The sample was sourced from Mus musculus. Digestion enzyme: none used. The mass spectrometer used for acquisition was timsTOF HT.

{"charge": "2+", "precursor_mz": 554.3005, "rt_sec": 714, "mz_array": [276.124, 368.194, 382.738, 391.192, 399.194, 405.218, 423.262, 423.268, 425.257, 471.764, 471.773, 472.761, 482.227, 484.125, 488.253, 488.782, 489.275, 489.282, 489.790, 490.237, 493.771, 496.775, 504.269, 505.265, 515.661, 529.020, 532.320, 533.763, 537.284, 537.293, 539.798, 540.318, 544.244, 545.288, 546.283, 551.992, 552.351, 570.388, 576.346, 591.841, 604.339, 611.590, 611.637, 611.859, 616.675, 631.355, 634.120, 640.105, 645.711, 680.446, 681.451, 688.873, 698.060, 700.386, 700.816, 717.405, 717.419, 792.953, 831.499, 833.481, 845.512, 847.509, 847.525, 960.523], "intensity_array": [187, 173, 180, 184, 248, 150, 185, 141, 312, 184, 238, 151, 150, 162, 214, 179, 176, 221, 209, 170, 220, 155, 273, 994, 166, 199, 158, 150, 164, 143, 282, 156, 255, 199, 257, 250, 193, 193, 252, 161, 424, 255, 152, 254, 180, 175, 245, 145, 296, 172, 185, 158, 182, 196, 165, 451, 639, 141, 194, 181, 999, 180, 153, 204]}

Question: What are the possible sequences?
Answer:
  MMKLVTKQE (confidence 99%)

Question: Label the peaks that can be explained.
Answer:
845.512  y(7)
505.265  y(4)
717.419  y(6)
604.339  y(5)
504.269  b(4)
960.523  b(8)
545.288  precursor-H2O^2
700.386  y(6)-NH3
276.124  y(2)
423.262  y(7)^2
391.192  b(3)
471.764  b(8)-H2O^2
488.782  y(8)^2

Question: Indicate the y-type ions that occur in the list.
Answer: y2, y4, y5, y6, y7 and y8.

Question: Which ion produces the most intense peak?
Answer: The m/z 845.512 peak is y(7), meaning the last 7 residues (KLVTKQE), charge 1+.

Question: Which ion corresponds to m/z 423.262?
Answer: m/z 423.262 is labelled y(7)^2, which refers to the last 7 residues (KLVTKQE), charge 2+.

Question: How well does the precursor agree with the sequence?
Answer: Calculated m/z 554.2987 implies an error of +3.3 ppm.